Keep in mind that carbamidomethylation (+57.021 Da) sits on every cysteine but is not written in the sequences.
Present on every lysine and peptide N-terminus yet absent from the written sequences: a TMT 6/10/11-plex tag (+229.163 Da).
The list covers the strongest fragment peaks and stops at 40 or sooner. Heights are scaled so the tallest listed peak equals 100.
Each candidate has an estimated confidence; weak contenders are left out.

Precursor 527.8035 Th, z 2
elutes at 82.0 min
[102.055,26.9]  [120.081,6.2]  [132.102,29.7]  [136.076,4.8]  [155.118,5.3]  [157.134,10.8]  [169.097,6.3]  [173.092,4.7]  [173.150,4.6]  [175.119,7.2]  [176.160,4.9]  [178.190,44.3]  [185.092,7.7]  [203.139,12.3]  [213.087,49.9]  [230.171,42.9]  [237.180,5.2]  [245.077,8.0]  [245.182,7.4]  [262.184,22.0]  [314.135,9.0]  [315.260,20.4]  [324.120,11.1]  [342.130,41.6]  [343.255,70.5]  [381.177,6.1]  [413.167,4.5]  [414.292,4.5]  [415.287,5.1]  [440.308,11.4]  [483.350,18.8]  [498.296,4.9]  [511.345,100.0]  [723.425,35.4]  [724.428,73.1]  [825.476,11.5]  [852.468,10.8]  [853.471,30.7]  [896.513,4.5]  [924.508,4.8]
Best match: LPAPDEAI (0.98)
Elemental formula: C45[13C]4H80N9[15N]O15
Theoretical neutral mass: 1053.5909 Da
Precursor mass error: +1.5 ppm
Explained intensity: 56%
Protein match: Glycogen phosphorylase, muscle form (PYGM, P11217)
Observed mass: 1053.592 Da
Interpreted peaks:
[102.055,26.9][imm. E]  [120.081,6.2][?]  [132.102,29.7][y1]  [136.076,4.8][?]  [155.118,5.3][?]  [157.134,10.8][?]  [169.097,6.3][?]  [173.092,4.7][?]  [173.150,4.6][?]  [175.119,7.2][?]  [176.160,4.9][?]  [178.190,44.3][?]  [185.092,7.7][?]  [203.139,12.3][y2]  [213.087,49.9][?]  [230.171,42.9][tag ion]  [237.180,5.2][?]  [245.077,8.0][?]  [245.182,7.4][?]  [262.184,22.0][?]  [314.135,9.0][?]  [315.260,20.4][a1]  [324.120,11.1][int PDE-H2O]  [342.130,41.6][int PDE]  [343.255,70.5][b1]  [381.177,6.1][int PAPD]  [413.167,4.5][int APDE]  [414.292,4.5][?]  [415.287,5.1][?]  [440.308,11.4][b2]  [483.350,18.8][a3]  [498.296,4.9][?]  [511.345,100.0][b3]  [723.425,35.4][b5]  [724.428,73.1][?]  [825.476,11.5][?]  [852.468,10.8][b6]  [853.471,30.7][?]  [896.513,4.5][?]  [924.508,4.8][?]

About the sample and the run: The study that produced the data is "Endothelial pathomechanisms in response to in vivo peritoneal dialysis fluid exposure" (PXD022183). The sample derives from Homo sapiens. Digestion protease: trypsin. How were the spectra acquired? On Q Exactive, using HCD.